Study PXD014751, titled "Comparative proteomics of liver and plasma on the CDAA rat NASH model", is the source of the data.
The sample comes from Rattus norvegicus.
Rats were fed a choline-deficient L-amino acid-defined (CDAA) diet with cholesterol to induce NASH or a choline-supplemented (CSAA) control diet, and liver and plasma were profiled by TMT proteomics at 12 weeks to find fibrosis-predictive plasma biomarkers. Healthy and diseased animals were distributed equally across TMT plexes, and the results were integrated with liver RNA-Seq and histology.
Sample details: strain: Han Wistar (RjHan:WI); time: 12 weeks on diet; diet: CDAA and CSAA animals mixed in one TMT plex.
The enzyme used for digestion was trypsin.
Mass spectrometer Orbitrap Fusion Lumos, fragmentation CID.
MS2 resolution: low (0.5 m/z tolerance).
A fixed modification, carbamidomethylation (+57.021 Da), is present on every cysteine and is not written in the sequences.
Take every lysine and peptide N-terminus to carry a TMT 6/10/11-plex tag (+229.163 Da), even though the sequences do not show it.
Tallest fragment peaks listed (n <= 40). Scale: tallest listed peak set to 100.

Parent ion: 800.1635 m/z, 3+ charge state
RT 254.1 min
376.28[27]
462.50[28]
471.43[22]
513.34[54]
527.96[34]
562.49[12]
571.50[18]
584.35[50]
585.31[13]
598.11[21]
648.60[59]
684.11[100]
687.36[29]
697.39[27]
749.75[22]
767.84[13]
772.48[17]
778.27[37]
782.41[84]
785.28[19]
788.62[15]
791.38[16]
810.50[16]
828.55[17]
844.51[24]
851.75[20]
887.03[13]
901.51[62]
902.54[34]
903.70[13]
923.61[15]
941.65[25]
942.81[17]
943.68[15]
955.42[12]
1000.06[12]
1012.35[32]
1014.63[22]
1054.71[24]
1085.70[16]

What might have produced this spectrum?
LLGLTTILSATALGFLAHK
Posterior probability: 99%

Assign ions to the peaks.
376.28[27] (y1)
462.50[28] (none)
471.43[22] (none)
513.34[54] (y2 or b3)
527.96[34] (b8++)
562.49[12] (b9-H2O++)
571.50[18] (b9++)
584.35[50] (y3)
585.31[13] (y3 M+1)
598.11[21] (b10-H2O++)
648.60[59] (b11-H2O++ or y17+++)
684.11[100] (b12-H2O++)
687.36[29] (none)
697.39[27] (y4)
749.75[22] (b13++)
767.84[13] (none)
772.48[17] (none)
778.27[37] (b14++)
782.41[84] (none)
785.28[19] (none)
788.62[15] (none)
791.38[16] (none)
810.50[16] (b6-H2O)
828.55[17] (b6)
844.51[24] (y5)
851.75[20] (b15++)
887.03[13] (y15++)
901.51[62] (y6)
902.54[34] (y6 M+1)
903.70[13] (none)
923.61[15] (b7-H2O)
941.65[25] (b7)
942.81[17] (b7 M+1)
943.68[15] (none)
955.42[12] (none)
1000.06[12] (none)
1012.35[32] (b18++)
1014.63[22] (y7)
1054.71[24] (b8)
1085.70[16] (y8)

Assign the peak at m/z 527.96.
The peak at m/z 527.96 belongs to b8++, i.e. the first 8 residues (LLGLTTIL), charge 2+.

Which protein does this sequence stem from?
Amine oxidase [flavin-containing] B (Maob, P19643), residues 495 to 513.

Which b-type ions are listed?
b6, b7, b8, b9, b13, b14, b15 and b18.